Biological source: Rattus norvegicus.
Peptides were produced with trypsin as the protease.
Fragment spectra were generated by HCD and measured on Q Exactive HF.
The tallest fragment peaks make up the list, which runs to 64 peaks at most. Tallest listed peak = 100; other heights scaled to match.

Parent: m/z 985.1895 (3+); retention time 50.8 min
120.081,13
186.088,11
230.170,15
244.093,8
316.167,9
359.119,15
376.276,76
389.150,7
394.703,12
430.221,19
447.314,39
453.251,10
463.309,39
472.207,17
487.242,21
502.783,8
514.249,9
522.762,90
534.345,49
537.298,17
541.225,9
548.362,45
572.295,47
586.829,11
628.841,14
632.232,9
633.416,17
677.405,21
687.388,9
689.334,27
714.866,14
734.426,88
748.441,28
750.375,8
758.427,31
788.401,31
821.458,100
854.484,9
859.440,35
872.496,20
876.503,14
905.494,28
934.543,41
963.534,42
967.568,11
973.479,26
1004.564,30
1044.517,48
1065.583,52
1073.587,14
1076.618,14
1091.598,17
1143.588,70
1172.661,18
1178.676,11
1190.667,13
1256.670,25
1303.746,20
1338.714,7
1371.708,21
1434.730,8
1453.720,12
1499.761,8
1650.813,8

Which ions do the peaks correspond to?
- 376.276: y1
- 463.309: y2
- 534.345: y3
- 633.416: y4
- 748.441: y5
- 876.503: y6
- 963.534: y7
- 1076.618: y8
- 1434.730: y11
- 1650.813: y13
- 687.388: b4
- 758.427: b5
- 905.494: b6
- 1004.564: b7
- 1091.598: b8
- 1190.667: b9
- 1303.746: b10
- 1073.587: b8-H2O
- 1172.661: b9-H2O
- 359.119: END internal
- 472.207: NDEL internal
- 120.081: immonium F
- 230.170: intact tag

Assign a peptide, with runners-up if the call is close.
[TMT6plex]-EIQSAFVSVLSENDELSQDVASK[TMT6plex]
ID confidence: very high